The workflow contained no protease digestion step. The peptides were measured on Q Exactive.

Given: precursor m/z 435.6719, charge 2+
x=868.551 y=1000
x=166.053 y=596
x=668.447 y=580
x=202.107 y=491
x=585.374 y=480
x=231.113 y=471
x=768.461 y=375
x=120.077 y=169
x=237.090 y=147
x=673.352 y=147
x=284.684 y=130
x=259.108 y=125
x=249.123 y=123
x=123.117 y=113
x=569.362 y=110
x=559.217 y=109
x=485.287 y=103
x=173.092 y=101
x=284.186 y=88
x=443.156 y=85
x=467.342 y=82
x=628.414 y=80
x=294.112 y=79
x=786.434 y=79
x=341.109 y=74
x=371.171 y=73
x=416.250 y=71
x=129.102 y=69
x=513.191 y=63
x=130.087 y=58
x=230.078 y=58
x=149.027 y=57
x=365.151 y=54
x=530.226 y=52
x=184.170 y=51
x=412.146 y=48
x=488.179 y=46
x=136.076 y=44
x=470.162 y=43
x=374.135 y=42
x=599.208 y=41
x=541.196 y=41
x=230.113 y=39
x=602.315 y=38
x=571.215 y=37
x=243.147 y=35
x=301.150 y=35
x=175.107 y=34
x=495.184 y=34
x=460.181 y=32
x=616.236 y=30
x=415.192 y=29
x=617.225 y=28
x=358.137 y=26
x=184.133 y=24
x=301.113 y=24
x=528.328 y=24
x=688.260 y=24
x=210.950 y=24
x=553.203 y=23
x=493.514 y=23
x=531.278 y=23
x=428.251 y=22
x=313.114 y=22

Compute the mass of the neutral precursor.
869.329 Da, the result of (m/z minus 1.00728) times 2.

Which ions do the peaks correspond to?
166.053 is y1, 237.090 is y2, 294.112 is y3, 365.151 is y4, 173.092 is y2-CH4SO, 230.113 is y3-CH4SO, 301.150 is y4-CH4SO, 415.192 is y5-CH4SO, 259.108 is b2-H2O, 374.135 is b3-H2O, 488.179 is b4-H2O, 559.217 is b5-H2O, 616.236 is b6-H2O, 617.225 is b6-NH3, 688.260 is b7-NH3, 249.123 is a2

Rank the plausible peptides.
EFDNAGAM(+15.99)
Match confidence: secure

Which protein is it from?
Serine/threonine-protein phosphatase PP1-alpha catalytic subunit (PPP1CA, P62136), residues 275 to 282; it is shared, with other genes numbering 1.

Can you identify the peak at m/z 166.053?
The peak at m/z 166.053 is y1: the last residue (M), charge 1+.

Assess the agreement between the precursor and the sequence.
That is an error of +7.7 ppm, since the calculated m/z is 435.6685.

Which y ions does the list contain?
y1, y2, y3 and y4.